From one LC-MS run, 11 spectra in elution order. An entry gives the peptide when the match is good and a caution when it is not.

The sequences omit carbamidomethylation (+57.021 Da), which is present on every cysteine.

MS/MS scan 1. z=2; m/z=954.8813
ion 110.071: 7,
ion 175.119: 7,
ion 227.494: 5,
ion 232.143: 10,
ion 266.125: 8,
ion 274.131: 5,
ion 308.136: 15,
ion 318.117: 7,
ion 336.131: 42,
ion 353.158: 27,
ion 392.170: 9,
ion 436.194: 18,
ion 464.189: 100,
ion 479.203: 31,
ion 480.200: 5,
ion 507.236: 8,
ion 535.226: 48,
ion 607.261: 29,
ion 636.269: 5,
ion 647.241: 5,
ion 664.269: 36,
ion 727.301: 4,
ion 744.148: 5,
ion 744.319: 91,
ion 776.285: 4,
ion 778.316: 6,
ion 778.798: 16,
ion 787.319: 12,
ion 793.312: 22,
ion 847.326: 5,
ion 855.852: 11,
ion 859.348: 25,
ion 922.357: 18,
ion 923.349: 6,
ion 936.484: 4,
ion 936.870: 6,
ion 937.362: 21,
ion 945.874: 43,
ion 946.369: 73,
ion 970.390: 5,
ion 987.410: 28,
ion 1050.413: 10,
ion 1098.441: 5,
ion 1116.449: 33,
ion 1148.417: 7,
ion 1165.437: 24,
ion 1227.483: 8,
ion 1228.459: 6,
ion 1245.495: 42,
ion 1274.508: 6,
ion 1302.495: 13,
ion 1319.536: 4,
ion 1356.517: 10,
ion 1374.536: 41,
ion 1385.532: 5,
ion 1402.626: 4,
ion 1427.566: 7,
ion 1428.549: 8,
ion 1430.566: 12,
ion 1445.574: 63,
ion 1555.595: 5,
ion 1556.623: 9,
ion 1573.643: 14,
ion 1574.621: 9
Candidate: (-17.03)-QSHQAEEEQDHQSCGR
ID confidence: 0.99
Close rivals: -
Elemental formula: C73H109N27O32S
Precursor mass error: +1.5 ppm
Matched intensity: 92%
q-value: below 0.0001
Source protein: Repetin (RPTN, A0A3Q1M4I0)
Location: 884-899
Marked peaks: 110.07 is imm. H, 175.12 is y1, 232.14 is y2, 266.13 is HQ internal, 308.14 is a3, 318.12 is b3-H2O, 336.13 is b3, 353.16 is SHQ internal, 392.17 is y3, 436.19 is a4, 464.19 is b4, 479.20 is y4, 535.23 is b5, 607.26 is y5, 647.24 is b6-NH3, 664.27 is b6, 727.30 is y6-NH3, 744.32 is y6, 776.29 is b7-NH3, 778.32 is y13-H2O++, 778.80 is y13-NH3++, 787.32 is y13++, 793.31 is b7, 847.33 is y14-NH3++, 855.85 is y14++, 859.35 is y7, 922.36 is b8, 945.87 is prec-H2O++, 946.37 is prec-NH3++, 970.39 is y8-NH3, 987.41 is y8, 1050.41 is b9, 1098.44 is y9-H2O, 1116.45 is y9, 1148.42 is b10-NH3, 1165.44 is b10, 1227.48 is y10-H2O, 1228.46 is y10-NH3, 1245.50 is y10, 1274.51 is a11, 1302.50 is b11, 1356.52 is y11-H2O, 1374.54 is y11, 1427.57 is y12-H2O, 1428.55 is y12-NH3, 1430.57 is b12, 1445.57 is y12, 1556.62 is y13-NH3, 1573.64 is y13

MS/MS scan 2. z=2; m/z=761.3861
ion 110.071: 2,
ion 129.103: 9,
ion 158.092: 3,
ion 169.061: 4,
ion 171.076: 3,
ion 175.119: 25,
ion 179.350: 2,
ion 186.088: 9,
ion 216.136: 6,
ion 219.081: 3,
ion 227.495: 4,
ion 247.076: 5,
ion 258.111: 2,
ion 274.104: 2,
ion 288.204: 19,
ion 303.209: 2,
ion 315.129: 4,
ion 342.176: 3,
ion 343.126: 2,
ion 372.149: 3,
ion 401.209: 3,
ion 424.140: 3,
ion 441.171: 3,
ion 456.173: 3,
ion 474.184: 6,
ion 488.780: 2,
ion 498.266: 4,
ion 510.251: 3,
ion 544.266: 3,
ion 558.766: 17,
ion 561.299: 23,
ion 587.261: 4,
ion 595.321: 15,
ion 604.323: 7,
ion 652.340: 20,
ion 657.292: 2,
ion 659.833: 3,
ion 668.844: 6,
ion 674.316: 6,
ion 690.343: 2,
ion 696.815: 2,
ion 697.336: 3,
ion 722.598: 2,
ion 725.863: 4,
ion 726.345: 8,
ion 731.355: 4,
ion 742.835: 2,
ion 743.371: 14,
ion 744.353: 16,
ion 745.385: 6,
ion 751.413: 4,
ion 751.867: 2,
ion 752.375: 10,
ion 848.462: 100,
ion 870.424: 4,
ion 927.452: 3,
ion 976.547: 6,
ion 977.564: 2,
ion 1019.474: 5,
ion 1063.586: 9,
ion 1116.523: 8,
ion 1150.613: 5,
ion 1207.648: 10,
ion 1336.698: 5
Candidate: ANEGSSKPVGPPPER
ID confidence: 0.99
Close rivals: -
Elemental formula: C64H104N20O23
Precursor mass error: -0.4 ppm
Matched intensity: 58%
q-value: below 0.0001
Source protein: Allograft inflammatory factor 1 (AIF1L, A0A3Q1LZC1)
Location: 232-246
Marked peaks: 158.09 is a2, 169.06 is b2-NH3, 175.12 is y1, 186.09 is b2, 274.10 is EGS internal, 315.13 is b3, 372.15 is b4, 401.21 is y3, 441.17 is b5-H2O, 488.78 is y9++, 498.27 is y4, 595.32 is y5, 604.32 is y12++, 652.34 is y6, 657.29 is b7-NH3, 659.83 is y13-H2O++, 668.84 is y13++, 674.32 is b7, 725.86 is y14++, 751.41 is y7, 752.38 is prec-H2O++, 848.46 is y8, 870.42 is b9, 927.45 is b10, 976.55 is y9, 1063.59 is y10, 1150.61 is y11, 1207.65 is y12, 1336.70 is y13

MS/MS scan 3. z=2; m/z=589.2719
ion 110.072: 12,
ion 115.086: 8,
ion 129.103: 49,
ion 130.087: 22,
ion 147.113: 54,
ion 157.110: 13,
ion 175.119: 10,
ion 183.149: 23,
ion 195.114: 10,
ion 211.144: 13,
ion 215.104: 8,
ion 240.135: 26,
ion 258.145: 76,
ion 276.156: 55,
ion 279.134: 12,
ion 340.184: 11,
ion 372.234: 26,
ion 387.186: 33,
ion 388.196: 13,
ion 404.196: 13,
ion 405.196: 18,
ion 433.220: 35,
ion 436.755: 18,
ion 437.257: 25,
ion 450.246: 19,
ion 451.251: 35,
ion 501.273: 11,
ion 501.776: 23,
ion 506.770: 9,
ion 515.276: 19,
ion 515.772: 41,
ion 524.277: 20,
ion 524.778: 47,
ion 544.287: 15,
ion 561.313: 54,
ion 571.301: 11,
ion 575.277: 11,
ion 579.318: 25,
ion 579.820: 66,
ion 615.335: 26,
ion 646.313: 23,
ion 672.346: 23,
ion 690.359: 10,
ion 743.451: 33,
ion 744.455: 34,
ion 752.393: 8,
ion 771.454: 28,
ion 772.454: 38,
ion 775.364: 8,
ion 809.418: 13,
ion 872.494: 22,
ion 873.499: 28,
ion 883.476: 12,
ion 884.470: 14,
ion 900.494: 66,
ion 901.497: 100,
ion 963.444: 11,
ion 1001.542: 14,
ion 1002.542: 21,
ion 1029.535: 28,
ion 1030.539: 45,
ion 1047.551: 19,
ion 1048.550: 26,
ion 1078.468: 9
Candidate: VDSTEAAAEER
ID confidence: 0.90
Close rivals: -
Elemental formula: C46H76N14O22
Precursor mass error: +2.9 ppm
Matched intensity: 6%
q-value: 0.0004
Source protein: Family with sequence similarity 83 member H (FAM83H, A0A3Q1M4P9)
Location: 1200-1210
Marked peaks: 157.11 is y1-H2O, 175.12 is y1, 215.10 is b2, 279.13 is y5-H2O++, 575.28 is y5, 646.31 is y6, 775.36 is y7, 963.44 is y9, 1078.47 is y10
Apparently also in the isolation window: RFEKPLEEK [z=2] - 147.11 is y1, 276.16 is y2, 433.22 is b3, 561.31 is b4, 615.34 is y5, 771.45 is b6, 900.49 is b7, 1029.54 is b8

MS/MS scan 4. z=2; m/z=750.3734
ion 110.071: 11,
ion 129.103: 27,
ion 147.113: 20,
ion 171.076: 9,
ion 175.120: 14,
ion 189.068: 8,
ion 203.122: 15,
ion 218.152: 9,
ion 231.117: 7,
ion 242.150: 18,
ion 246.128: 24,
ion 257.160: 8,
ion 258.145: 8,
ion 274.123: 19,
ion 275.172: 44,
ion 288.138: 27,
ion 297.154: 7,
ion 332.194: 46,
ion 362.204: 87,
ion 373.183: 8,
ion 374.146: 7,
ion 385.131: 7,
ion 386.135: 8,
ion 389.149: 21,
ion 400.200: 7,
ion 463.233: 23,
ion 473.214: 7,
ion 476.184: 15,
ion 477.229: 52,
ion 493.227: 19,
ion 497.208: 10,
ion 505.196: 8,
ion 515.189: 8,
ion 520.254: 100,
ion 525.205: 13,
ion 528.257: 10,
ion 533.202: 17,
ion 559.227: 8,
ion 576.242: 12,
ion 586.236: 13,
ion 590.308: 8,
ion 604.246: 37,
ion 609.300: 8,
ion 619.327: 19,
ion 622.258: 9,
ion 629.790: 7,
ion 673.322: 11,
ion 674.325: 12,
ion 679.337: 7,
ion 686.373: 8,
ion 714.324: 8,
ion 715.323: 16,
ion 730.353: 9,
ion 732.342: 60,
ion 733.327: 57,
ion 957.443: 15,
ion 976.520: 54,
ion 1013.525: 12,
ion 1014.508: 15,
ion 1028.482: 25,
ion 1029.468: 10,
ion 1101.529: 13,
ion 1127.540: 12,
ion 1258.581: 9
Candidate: AAVMVASHNEDTVR
ID confidence: 0.90
Close rivals: -
Elemental formula: C61H102N20O22S
Precursor mass error: +8.3 ppm
Matched intensity: 11%
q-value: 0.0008
Source protein: Proline dehydrogenase 1, mitochondrial (PRODH, Q148G5)
Location: 484-497
Marked peaks: 110.07 is imm. H, 175.12 is y1, 242.15 is b3, 257.16 is y2-NH3, 373.18 is b4, 629.79 is y11++, 679.34 is y12++, 957.44 is y8, 1028.48 is y9, 1127.54 is y10, 1258.58 is y11

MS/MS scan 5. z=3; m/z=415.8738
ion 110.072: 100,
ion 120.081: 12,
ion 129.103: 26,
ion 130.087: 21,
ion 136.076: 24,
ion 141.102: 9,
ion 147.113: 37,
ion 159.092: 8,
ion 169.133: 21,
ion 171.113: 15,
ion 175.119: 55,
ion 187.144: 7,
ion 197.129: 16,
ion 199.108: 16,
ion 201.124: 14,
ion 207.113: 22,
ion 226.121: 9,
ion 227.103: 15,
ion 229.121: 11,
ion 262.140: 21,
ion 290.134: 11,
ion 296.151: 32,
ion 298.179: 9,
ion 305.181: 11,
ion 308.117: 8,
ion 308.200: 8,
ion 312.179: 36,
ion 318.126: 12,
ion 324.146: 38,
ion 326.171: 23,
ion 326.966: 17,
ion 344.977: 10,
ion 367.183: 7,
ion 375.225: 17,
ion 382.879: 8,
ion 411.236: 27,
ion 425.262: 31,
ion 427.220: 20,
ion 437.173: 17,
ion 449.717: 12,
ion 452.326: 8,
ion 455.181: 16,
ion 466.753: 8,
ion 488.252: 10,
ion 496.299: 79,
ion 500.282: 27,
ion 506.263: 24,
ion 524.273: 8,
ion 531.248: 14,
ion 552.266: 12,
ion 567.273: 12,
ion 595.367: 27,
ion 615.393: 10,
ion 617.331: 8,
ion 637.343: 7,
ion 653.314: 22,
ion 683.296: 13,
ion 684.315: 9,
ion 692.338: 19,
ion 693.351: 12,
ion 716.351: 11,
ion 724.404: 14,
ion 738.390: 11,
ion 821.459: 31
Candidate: AYICTHPLDR
ID confidence: 0.99
Close rivals: -
Elemental formula: C54H84N16O16S
Precursor mass error: +1.9 ppm
Matched intensity: 25%
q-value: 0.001
Source protein: Complex I assembly factor ACAD9, mitochondrial (ACAD9, A0A3Q1MP25)
Location: 609-618
Marked peaks: 110.07 is imm. H, 136.08 is imm. Y, 175.12 is y1, 207.11 is a2, 326.17 is PLD internal, 449.72 is y7++, 500.28 is y4, 506.26 is y8++, 637.34 is y5, 738.39 is y6

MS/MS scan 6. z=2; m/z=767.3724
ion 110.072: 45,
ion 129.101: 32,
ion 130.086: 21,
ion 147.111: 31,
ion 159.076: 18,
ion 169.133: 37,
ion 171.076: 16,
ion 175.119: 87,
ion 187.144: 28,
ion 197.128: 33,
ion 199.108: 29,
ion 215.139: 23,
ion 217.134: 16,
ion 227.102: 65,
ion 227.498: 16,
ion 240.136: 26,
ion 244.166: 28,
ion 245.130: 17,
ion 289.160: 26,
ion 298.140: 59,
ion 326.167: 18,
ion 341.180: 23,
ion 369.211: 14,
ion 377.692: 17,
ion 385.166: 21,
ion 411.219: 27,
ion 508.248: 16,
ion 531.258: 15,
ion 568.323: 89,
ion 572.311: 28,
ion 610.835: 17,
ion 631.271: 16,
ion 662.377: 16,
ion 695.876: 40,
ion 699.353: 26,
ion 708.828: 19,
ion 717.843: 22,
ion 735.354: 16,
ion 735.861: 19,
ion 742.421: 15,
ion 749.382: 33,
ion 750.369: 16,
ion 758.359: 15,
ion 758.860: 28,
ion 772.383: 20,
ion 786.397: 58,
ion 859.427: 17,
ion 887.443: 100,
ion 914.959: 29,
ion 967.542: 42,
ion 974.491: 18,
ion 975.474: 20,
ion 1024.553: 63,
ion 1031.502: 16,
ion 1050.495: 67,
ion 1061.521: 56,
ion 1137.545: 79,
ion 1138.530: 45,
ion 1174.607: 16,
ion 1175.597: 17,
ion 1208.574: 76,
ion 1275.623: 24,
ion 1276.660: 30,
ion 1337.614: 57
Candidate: VPEASYTSMPGAAPR
ID confidence: 0.99
Close rivals: -
Elemental formula: C66H104N18O22S
Precursor mass error: +0.6 ppm
Matched intensity: 43%
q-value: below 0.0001
Source protein: Phosphoprotein membrane anchor with glycosphingolipid microdomains 1 (PAG1, F1MQC1)
Location: 336-350
Marked peaks: 169.13 is a2, 175.12 is y1, 197.13 is b2, 240.14 is AAP internal, 298.14 is PEA internal, 326.17 is b3, 568.32 is y6, 699.35 is y7, 708.83 is y14-H2O++, 717.84 is y14++, 758.36 is prec-H2O++, 758.86 is prec-NH3++, 786.40 is y8, 887.44 is y9, 1050.50 is y10, 1137.55 is y11, 1208.57 is y12, 1337.61 is y13

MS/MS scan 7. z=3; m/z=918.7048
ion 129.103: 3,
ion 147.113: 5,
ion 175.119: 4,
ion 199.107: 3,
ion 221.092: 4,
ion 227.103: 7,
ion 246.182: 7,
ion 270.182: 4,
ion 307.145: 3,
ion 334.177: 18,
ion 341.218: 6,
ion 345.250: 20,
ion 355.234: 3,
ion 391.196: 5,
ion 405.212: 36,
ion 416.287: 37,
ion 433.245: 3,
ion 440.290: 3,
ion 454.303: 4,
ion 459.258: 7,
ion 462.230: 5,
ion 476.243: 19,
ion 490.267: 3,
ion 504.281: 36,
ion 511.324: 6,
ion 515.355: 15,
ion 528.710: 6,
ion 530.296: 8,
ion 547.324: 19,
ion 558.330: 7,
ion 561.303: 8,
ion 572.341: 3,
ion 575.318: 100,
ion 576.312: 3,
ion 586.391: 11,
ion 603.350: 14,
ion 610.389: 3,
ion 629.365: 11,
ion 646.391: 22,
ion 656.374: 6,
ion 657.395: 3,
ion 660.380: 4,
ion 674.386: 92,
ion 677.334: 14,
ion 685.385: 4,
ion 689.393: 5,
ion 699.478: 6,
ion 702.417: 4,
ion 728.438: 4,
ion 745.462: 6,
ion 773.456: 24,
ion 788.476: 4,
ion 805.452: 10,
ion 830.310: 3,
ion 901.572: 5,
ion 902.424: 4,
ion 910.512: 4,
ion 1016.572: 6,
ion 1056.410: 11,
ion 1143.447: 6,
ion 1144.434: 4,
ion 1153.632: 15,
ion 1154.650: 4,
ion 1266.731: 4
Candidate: GNPEPPASGEMDDNSLSPEACYECK
ID confidence: 0.60
Close rivals: -
Marked peaks: 129.10 is y1-H2O, 147.11 is y1, 307.15 is y2, 528.71 is y8++, 830.31 is y6, 1056.41 is y8, 1143.45 is y9
Apparently also in the isolation window: LDKSQIHDIVLVGGSTR [z=2] - 175.12 is y1, 576.31 is y6, 685.39 is b6, 689.39 is y7, 1016.57 is y10, 1153.63 is y11

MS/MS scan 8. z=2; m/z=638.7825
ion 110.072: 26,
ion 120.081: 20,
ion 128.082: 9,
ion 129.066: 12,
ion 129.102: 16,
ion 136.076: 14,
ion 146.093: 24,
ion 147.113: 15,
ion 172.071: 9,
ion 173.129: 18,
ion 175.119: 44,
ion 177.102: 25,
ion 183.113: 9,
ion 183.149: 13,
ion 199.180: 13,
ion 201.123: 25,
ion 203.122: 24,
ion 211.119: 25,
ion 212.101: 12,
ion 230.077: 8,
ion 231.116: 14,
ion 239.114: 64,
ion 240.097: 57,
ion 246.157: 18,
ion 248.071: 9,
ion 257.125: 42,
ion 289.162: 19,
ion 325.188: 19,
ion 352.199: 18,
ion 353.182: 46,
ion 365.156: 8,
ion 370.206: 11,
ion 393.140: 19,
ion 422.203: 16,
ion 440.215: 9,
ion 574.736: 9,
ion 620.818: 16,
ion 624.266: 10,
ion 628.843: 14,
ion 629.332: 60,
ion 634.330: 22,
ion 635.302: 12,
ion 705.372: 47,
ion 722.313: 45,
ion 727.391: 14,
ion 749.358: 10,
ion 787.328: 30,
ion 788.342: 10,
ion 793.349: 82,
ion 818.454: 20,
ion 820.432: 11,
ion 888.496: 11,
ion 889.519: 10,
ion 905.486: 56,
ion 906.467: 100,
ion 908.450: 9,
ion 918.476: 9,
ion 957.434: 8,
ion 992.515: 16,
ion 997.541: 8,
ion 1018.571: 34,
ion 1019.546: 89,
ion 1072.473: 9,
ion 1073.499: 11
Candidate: GFDGIYYGDNR
ID confidence: 0.90
Close rivals: -
Elemental formula: C57H77N15O19
Precursor mass error: -1.2 ppm
Matched intensity: 12%
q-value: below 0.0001
Source protein: Chromosome 23 C6orf132 homolog (C23H6orf132, A0A3Q1LLX1)
Location: 47-57
Marked peaks: 120.08 is imm. F, 136.08 is imm. Y, 175.12 is y1, 177.10 is a2, 289.16 is y2, 624.27 is y5, 787.33 is y6, 957.43 is y8, 1072.47 is y9

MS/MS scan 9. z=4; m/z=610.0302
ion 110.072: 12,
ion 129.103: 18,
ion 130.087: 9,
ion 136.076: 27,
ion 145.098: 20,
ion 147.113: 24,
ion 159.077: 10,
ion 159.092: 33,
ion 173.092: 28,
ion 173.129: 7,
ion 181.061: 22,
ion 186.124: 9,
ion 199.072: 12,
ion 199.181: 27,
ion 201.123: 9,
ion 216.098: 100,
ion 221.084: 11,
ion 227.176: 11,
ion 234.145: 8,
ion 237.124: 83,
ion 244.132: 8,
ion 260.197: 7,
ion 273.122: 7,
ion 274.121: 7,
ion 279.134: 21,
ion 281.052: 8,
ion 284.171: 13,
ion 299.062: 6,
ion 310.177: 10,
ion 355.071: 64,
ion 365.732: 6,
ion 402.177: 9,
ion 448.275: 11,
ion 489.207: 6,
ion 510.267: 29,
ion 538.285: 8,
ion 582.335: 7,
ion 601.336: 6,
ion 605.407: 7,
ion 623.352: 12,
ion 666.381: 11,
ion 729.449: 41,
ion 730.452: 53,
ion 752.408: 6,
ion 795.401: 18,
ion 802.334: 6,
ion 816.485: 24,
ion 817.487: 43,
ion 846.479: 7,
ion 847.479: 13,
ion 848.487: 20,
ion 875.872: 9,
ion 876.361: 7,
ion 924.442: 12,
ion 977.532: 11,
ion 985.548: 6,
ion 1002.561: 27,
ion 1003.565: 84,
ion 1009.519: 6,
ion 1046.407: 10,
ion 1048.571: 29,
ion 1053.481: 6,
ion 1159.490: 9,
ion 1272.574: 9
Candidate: TYDATTHFETTCDDIKDIYK
ID confidence: 0.90
Close rivals: -
Elemental formula: C106H157N25O39S
Precursor mass error: +5.2 ppm
Matched intensity: 17%
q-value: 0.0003
Source protein: Rab GDP dissociation inhibitor beta (GDI2, P50397)
Location: 403-422
Marked peaks: 110.07 is imm. H, 129.10 is y1-H2O, 130.09 is y1-NH3, 136.08 is imm. Y, 147.11 is y1, 237.12 is a2, 310.18 is y2, 538.29 is y4, 666.38 is y5, 1009.52 is y8
Apparently also in the isolation window: LLEQWEKDDDIEEGDLPEHK [z=4] - 227.18 is b2, 284.17 is y2, 510.27 is y4, 623.35 is y5, 795.40 is y7, 924.44 is y8, 1053.48 is y9, 1272.57 is b10

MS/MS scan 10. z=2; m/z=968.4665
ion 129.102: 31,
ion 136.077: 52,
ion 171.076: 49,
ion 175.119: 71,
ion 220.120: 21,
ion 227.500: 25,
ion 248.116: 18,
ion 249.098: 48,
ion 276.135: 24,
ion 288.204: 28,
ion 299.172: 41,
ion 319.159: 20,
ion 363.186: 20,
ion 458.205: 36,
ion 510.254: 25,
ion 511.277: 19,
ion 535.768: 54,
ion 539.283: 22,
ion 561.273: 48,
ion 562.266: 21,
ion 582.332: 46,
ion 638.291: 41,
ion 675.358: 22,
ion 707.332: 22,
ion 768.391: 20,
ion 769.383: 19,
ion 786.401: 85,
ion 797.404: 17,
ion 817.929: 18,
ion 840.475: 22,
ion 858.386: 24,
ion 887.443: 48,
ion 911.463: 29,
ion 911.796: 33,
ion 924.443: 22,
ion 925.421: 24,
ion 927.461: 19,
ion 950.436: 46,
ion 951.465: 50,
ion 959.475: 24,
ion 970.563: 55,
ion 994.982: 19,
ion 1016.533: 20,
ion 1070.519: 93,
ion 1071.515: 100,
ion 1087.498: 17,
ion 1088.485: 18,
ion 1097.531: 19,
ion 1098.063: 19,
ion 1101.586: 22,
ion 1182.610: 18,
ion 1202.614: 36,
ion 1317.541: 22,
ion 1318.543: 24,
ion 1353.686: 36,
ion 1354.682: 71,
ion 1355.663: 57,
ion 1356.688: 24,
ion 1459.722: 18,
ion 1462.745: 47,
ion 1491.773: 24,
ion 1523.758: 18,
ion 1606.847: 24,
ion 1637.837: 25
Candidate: QHFSSSM(+15.99)VNNIINLCR
ID confidence: 0.90
Close rivals: -
Elemental formula: C80H130N26O26S2
Precursor mass error: +4.8 ppm
Matched intensity: 11%
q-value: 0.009
Source protein: Plakophilin-1 (PKP1, Q28161)
Location: 658-673
Marked peaks: 175.12 is y1, 248.12 is b2-H2O, 249.10 is b2-NH3, 562.27 is y4, 675.36 is y5, 959.48 is prec-H2O++, 1016.53 is y8, 1523.76 is y13

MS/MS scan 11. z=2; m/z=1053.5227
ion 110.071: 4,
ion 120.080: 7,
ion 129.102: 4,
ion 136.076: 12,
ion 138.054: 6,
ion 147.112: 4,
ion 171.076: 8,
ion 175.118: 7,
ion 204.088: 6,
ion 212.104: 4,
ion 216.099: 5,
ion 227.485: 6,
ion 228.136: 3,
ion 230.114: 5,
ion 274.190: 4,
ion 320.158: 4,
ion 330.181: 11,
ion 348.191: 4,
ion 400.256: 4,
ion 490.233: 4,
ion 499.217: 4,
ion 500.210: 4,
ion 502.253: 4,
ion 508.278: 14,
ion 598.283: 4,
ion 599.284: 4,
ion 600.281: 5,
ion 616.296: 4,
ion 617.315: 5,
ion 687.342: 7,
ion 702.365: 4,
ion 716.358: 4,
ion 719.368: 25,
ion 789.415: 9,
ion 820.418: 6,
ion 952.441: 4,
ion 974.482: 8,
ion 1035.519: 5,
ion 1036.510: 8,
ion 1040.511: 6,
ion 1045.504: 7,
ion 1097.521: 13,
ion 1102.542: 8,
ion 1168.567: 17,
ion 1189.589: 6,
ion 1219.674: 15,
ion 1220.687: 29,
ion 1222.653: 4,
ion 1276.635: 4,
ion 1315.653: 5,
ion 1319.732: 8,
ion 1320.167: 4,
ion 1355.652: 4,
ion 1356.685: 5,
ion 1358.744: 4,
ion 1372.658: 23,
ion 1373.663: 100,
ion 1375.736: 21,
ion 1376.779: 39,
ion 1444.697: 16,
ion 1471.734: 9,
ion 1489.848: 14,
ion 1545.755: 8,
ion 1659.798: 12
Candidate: LSFVNTAPSSGAGQGSELEVR
ID confidence: 0.99
Close rivals: -
Elemental formula: C89H144N26O33
Precursor mass error: -3.8 ppm
Matched intensity: 36%
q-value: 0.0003
Marked peaks: 120.08 is imm. F, 175.12 is y1, 216.10 is SGA internal, 274.19 is y2, 330.18 is b3-H2O, 348.19 is b3, 687.34 is y14++, 716.36 is b7-NH3, 789.42 is y7, 974.48 is y9, 1102.54 is y11, 1189.59 is b13, 1276.64 is y13, 1355.65 is y14-H2O, 1373.66 is y14, 1444.70 is y15, 1545.76 is y16, 1659.80 is y17
Apparently also in the isolation window: GVYSTQVGFAGGYTPNPTYK [z=2] - 147.11 is y1, 508.28 is y4, 820.42 is y7, 1040.51 is y9, 1168.57 is y11, 1372.66 is y13, 1471.73 is y14

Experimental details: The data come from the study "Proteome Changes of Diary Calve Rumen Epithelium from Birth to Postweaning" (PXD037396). The sample derives from Bos taurus. Recorded for this sample: strain: Holstein; material: rumen epithelium. Cleavage enzyme: trypsin. Mass spectrometer Q Exactive HF, fragmentation HCD.